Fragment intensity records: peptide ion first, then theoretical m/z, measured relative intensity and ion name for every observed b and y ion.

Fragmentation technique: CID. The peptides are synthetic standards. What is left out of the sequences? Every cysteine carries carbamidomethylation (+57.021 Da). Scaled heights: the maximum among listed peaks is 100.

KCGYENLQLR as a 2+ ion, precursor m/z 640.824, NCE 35
288.203 -> 8 "y2", 289.133 -> 8 "b2", 416.262 -> 14 "y3", 468.251 -> 1 "y7(2+)"
509.218 -> 3 "b4", 529.346 -> 11 "y4", 576.777 -> 59 "y9(2+)", 643.389 -> 5 "y5"
752.303 -> 2 "b6", 772.431 -> 31 "y6", 865.387 -> 5 "b7", 935.495 -> 16 "y7"
992.516 -> 80 "y8", 993.446 -> 41 "b8", 1106.530 -> 5 "b9", 1152.547 -> 100 "y9"

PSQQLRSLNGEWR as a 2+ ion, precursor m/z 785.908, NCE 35
313.151 -> 2 "b3", 361.198 -> 62 "y2", 441.209 -> 5 "b4", 509.265 -> 2 "y8(2+)"
512.780 -> 2 "b9(2+)", 547.262 -> 4 "y4", 554.293 -> 3 "b5", 565.807 -> 2 "y9(2+)"
605.812 -> 2 "b11(2+)", 629.836 -> 3 "y10(2+)", 661.305 -> 9 "y5", 693.865 -> 5 "y11(2+)"
698.852 -> 4 "b12(2+)", 710.394 -> 12 "b6", 737.381 -> 5 "y12(2+)", 774.389 -> 6 "y6"
797.426 -> 2 "b7", 861.421 -> 23 "y7", 910.510 -> 4 "b8", 1024.553 -> 8 "b9"
1081.575 -> 5 "b10", 1210.617 -> 100 "b11", 1396.697 -> 11 "b12"

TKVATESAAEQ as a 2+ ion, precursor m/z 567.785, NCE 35
230.150 -> 8 "b2", 276.119 -> 14 "y2", 329.218 -> 17 "b3", 347.156 -> 22 "y3"
400.255 -> 31 "b4", 418.193 -> 14 "y4", 494.751 -> 19 "b10(2+)", 501.303 -> 47 "b5"
505.225 -> 56 "y5", 517.262 -> 11 "y10(2+)", 630.346 -> 44 "b6", 634.268 -> 11 "y6"
717.378 -> 14 "b7", 735.316 -> 22 "y7", 788.415 -> 25 "b8", 806.353 -> 22 "y8"
859.452 -> 53 "b9", 905.421 -> 39 "y9", 988.495 -> 100 "b10"

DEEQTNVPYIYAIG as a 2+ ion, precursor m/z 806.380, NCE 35
374.119 -> 3 "b3", 423.224 -> 6 "y4", 502.178 -> 4 "b4", 536.308 -> 4 "y5"
603.226 -> 6 "b5", 699.371 -> 10 "y6", 717.269 -> 14 "b6", 796.424 -> 100 "y7"
816.337 -> 37 "b7", 895.492 -> 20 "y8", 913.390 -> 2 "b8", 1009.535 -> 5 "y9"
1076.453 -> 3 "b9", 1110.583 -> 4 "y10", 1189.537 -> 13 "b10", 1238.642 -> 1 "y11"
1352.600 -> 5 "b11", 1423.638 -> 13 "b12"

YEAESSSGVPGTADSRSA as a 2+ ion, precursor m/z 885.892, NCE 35
293.113 -> 1 "b2", 364.150 -> 1 "b3", 493.193 -> 2 "b4", 606.284 -> 3 "y6"
739.840 -> 3 "y16(2+)", 754.289 -> 1 "b7", 764.353 -> 2 "y8", 797.853 -> 3 "b16(2+)"
811.310 -> 2 "b8", 841.369 -> 12 "b17(2+)", 861.406 -> 100 "y9", 910.379 -> 22 "b9"
960.474 -> 2 "y10", 1017.496 -> 4 "y11", 1104.528 -> 4 "y12", 1165.501 -> 1 "b12"
1191.560 -> 3 "y13", 1278.592 -> 4 "y14"

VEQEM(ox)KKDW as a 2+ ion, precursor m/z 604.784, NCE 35
205.097 -> 5 "y1", 229.118 -> 8 "b2", 320.124 -> 14 "y2", 357.177 -> 5 "b3"
445.226 -> 5 "b7(2+)", 448.219 -> 11 "y3", 486.219 -> 5 "b4", 490.729 -> 30 "y7(2+)"
502.740 -> 100 "b8(2+)", 555.250 -> 14 "y8(2+)", 576.314 -> 5 "y4", 723.349 -> 11 "y5"
761.350 -> 5 "b6", 852.392 -> 8 "y6", 889.445 -> 16 "b7", 980.451 -> 8 "y7"
1004.472 -> 8 "b8"

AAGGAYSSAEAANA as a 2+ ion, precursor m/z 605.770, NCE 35
200.103 -> 1 "b3", 204.098 -> 21 "y2", 257.124 -> 9 "b4", 275.135 -> 7 "y3"
328.162 -> 18 "b5", 346.172 -> 19 "y4", 475.215 -> 18 "y5", 491.225 -> 68 "b6"
546.252 -> 14 "y6", 578.257 -> 35 "b7", 633.284 -> 14 "y7", 665.289 -> 11 "b8"
720.316 -> 25 "y8", 736.326 -> 22 "b9", 865.369 -> 57 "b10", 883.379 -> 15 "y9"
936.406 -> 64 "b11", 954.416 -> 2 "y10", 1007.443 -> 100 "b12", 1011.438 -> 3 "y11"
1068.459 -> 1 "y12", 1121.486 -> 2 "b13"

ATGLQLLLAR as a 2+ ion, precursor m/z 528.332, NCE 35
173.092 -> 11 "b2", 175.119 -> 11 "y1", 230.114 -> 4 "b3", 246.156 -> 45 "y2"
343.198 -> 25 "b4", 357.237 -> 11 "y6(2+)", 359.240 -> 84 "y3", 413.779 -> 15 "y7(2+)"
442.290 -> 16 "y8(2+)", 471.256 -> 44 "b5", 472.324 -> 84 "y4", 492.814 -> 42 "y9(2+)"
584.340 -> 27 "b6", 585.408 -> 73 "y5", 697.424 -> 55 "b7", 713.467 -> 100 "y6"
810.508 -> 47 "b8", 826.551 -> 11 "y7", 881.545 -> 16 "b9", 883.572 -> 62 "y8"

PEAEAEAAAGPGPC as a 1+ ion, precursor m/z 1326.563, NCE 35
427.182 -> 16 "b4", 430.175 -> 14 "y4", 487.197 -> 28 "y5", 498.219 -> 10 "b5"
558.234 -> 11 "y6", 627.262 -> 14 "b6", 629.271 -> 19 "y7", 698.299 -> 21 "b7"
700.308 -> 11 "y8", 769.336 -> 50 "b8", 840.373 -> 100 "b9", 897.395 -> 84 "b10"
900.388 -> 5 "y10", 994.448 -> 7 "b11", 1051.469 -> 35 "b12", 1100.468 -> 2 "y12"
1148.522 -> 18 "b13", 1229.510 -> 3 "y13"

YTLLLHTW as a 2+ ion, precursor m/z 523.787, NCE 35
205.097 -> 11 "y1", 265.118 -> 43 "b2", 306.145 -> 10 "y2", 378.202 -> 10 "b3"
391.732 -> 7 "y6(2+)", 421.742 -> 4 "b7(2+)", 443.204 -> 24 "y3", 491.286 -> 25 "b4"
556.288 -> 44 "y4", 604.370 -> 8 "b5", 669.372 -> 37 "y5", 741.429 -> 9 "b6"
782.456 -> 100 "y6", 842.477 -> 14 "b7", 883.504 -> 8 "y7"